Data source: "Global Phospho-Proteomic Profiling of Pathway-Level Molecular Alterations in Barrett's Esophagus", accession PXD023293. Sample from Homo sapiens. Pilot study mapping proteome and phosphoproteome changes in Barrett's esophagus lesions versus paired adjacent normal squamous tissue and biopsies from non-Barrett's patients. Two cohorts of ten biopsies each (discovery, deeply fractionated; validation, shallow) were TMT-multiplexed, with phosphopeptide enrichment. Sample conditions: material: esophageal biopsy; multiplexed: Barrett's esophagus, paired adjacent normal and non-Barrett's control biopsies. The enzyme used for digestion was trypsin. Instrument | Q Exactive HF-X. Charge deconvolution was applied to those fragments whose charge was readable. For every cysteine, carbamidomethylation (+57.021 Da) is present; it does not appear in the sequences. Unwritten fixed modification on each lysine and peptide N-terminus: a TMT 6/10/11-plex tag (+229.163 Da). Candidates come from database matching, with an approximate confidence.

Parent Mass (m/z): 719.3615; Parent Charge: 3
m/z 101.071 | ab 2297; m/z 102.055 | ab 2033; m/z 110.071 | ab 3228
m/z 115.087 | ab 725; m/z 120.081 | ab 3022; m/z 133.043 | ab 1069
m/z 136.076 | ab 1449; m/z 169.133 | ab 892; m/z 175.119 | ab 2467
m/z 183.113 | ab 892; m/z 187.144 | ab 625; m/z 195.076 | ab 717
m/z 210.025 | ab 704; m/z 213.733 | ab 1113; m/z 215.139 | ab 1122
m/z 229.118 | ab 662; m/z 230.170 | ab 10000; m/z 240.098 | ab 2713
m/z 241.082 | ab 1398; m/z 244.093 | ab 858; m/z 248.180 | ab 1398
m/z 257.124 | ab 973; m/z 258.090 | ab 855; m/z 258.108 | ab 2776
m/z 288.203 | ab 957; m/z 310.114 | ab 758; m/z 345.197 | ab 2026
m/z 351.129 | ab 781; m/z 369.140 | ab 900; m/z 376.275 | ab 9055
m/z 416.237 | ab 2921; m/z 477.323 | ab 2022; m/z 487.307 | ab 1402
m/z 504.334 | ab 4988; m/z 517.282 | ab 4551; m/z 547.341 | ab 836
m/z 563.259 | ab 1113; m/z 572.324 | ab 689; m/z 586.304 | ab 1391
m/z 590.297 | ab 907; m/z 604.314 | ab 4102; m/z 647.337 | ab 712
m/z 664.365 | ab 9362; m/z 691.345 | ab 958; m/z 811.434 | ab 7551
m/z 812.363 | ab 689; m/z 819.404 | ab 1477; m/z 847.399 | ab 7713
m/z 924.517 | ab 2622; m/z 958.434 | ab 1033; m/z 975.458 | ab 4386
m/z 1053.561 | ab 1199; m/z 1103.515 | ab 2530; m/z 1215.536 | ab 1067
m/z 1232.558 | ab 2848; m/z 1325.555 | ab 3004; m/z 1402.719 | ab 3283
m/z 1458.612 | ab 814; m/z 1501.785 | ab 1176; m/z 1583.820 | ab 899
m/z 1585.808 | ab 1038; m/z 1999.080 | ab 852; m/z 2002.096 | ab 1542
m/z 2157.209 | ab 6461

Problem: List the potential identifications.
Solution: DATSNEQQELFCQK (near certain, 99%)

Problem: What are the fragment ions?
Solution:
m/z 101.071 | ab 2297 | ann imm(Q); m/z 102.055 | ab 2033 | ann imm(E); m/z 110.071 | ab 3228 | ann unassigned
m/z 115.087 | ab 725 | ann unassigned; m/z 120.081 | ab 3022 | ann imm(F); m/z 133.043 | ab 1069 | ann imm(C(cam))
m/z 136.076 | ab 1449 | ann unassigned; m/z 169.133 | ab 892 | ann unassigned; m/z 175.119 | ab 2467 | ann unassigned
m/z 183.113 | ab 892 | ann unassigned; m/z 187.144 | ab 625 | ann unassigned; m/z 195.076 | ab 717 | ann unassigned
m/z 210.025 | ab 704 | ann unassigned; m/z 213.733 | ab 1113 | ann unassigned; m/z 215.139 | ab 1122 | ann unassigned
m/z 229.118 | ab 662 | ann unassigned; m/z 230.170 | ab 10000 | ann whole tag; m/z 240.098 | ab 2713 | ann internal EQ-H2O
m/z 241.082 | ab 1398 | ann unassigned; m/z 244.093 | ab 858 | ann internal NE; m/z 248.180 | ab 1398 | ann unassigned
m/z 257.124 | ab 973 | ann internal QQ; m/z 258.090 | ab 855 | ann unassigned; m/z 258.108 | ab 2776 | ann internal EQ
m/z 288.203 | ab 957 | ann unassigned; m/z 310.114 | ab 758 | ann unassigned; m/z 345.197 | ab 2026 | ann b1
m/z 351.129 | ab 781 | ann unassigned; m/z 369.140 | ab 900 | ann unassigned; m/z 376.275 | ab 9055 | ann y1
m/z 416.237 | ab 2921 | ann b2; m/z 477.323 | ab 2022 | ann unassigned; m/z 487.307 | ab 1402 | ann y2-NH3
m/z 504.334 | ab 4988 | ann y2; m/z 517.282 | ab 4551 | ann b3; m/z 547.341 | ab 836 | ann unassigned
m/z 563.259 | ab 1113 | ann unassigned; m/z 572.324 | ab 689 | ann unassigned; m/z 586.304 | ab 1391 | ann b4-H2O
m/z 590.297 | ab 907 | ann unassigned; m/z 604.314 | ab 4102 | ann b4; m/z 647.337 | ab 712 | ann y3-NH3
m/z 664.365 | ab 9362 | ann y3; m/z 691.345 | ab 958 | ann unassigned; m/z 811.434 | ab 7551 | ann y4
m/z 812.363 | ab 689 | ann unassigned; m/z 819.404 | ab 1477 | ann a6; m/z 847.399 | ab 7713 | ann b6
m/z 924.517 | ab 2622 | ann y5; m/z 958.434 | ab 1033 | ann b7-NH3; m/z 975.458 | ab 4386 | ann b7
m/z 1053.561 | ab 1199 | ann y6; m/z 1103.515 | ab 2530 | ann b8; m/z 1215.536 | ab 1067 | ann b9-NH3
m/z 1232.558 | ab 2848 | ann b9; m/z 1325.555 | ab 3004 | ann unassigned; m/z 1402.719 | ab 3283 | ann unassigned
m/z 1458.612 | ab 814 | ann unassigned; m/z 1501.785 | ab 1176 | ann unassigned; m/z 1583.820 | ab 899 | ann unassigned
m/z 1585.808 | ab 1038 | ann unassigned; m/z 1999.080 | ab 852 | ann unassigned; m/z 2002.096 | ab 1542 | ann unassigned
m/z 2157.209 | ab 6461 | ann unassigned

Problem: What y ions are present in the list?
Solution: y1, y2, y3, y4, y5 and y6.

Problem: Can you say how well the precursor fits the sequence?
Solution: A theoretical m/z of 719.3613 puts the error at +0.3 ppm.